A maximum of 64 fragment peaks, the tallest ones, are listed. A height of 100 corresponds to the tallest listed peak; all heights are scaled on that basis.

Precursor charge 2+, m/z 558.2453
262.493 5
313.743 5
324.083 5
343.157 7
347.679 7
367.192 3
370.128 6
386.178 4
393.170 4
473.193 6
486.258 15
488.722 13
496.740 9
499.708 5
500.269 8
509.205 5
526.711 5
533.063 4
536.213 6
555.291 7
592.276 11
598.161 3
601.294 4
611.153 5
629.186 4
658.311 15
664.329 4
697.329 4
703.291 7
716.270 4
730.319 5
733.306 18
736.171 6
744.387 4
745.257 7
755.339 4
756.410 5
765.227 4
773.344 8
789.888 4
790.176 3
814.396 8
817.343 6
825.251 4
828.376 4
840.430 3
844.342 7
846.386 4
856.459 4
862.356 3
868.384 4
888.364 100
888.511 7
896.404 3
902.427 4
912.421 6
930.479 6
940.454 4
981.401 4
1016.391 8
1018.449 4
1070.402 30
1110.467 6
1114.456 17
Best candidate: VQDDGDDVPR
Chance of being right: 0.99
Alternatives: none close
Theoretical neutral mass: 1114.4891 Da; Bonds covered: 7 of 9; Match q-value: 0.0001; Taxon: Periconia digitata; Order not fixed by the main ion series: V1-Q2, P9-R10
What each peak is:
262.493 5 ?
313.743 5 ?
324.083 5 ?
343.157 7 b3
347.679 7 ?
367.192 3 ?
370.128 6 ?
386.178 4 ?
393.170 4 ?
473.193 6 ?
486.258 15 y4
488.722 13 ?
496.740 9 ?
499.708 5 y9-H2O 2+
500.269 8 ?
509.205 5 ?
526.711 5 ?
533.063 4 ?
536.213 6 ?
555.291 7 ?
592.276 11 ?
598.161 3 ?
601.294 4 y5
611.153 5 ?
629.186 4 ?
658.311 15 y6
664.329 4 ?
697.329 4 ?
703.291 7 ?
716.270 4 ?
730.319 5 ?
733.306 18 ?
736.171 6 ?
744.387 4 ?
745.257 7 b7
755.339 4 y7-H2O
756.410 5 ?
765.227 4 ?
773.344 8 y7
789.888 4 ?
790.176 3 ?
814.396 8 ?
817.343 6 ?
825.251 4 ?
828.376 4 ?
840.430 3 ?
844.342 7 b8
846.386 4 ?
856.459 4 ?
862.356 3 ?
868.384 4 ?
888.364 100 y8
888.511 7 ?
896.404 3 ?
902.427 4 ?
912.421 6 ?
930.479 6 ?
940.454 4 ?
981.401 4 ?
1016.391 8 ?
1018.449 4 ?
1070.402 30 ?
1110.467 6 ?
1114.456 17 ?

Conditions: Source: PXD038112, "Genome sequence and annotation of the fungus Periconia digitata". The sample derives from Periconia digitata. Recorded for this sample: strain: Y3 (CNCM I-4278); material: mycelium. Proteolysis: trypsin. Analysis was carried out on timsTOF Pro.